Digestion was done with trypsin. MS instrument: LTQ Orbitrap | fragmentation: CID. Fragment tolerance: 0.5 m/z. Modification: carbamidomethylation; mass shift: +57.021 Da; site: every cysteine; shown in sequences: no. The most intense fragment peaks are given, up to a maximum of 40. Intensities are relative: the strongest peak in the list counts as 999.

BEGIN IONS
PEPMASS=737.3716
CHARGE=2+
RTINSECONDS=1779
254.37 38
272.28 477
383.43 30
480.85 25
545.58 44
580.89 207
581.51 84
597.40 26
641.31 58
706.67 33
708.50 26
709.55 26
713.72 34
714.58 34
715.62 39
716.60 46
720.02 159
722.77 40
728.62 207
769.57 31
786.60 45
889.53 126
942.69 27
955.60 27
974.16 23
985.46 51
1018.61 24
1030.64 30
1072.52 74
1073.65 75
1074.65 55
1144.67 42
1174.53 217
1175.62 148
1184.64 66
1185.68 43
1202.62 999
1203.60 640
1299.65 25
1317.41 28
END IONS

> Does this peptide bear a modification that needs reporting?
None.

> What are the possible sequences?
AIEASSEQTREPR
Match confidence: 99%

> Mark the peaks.
b11 at 1202.62 | b11 M+1 at 1203.60 | y2 at 272.28 | a11 at 1174.53 | precursor-18(2+) at 728.62 | y10(2+) at 580.89 | a9 at 889.53 | b10 at 1073.65 | y9-17 at 1072.52 | b11-18 at 1184.64 | b10 M+1 at 1074.65 | y8-17 at 985.46 | y6 at 786.60 | y9(2+) at 545.58 | y2-18 at 254.37 | y6-17 at 769.57 | y3-18 at 383.43 | b12 at 1299.65

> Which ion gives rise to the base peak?
The identity of the m/z 1202.62 peak is b11: the first 11 residues (AIEASSEQTRE), charge 1+.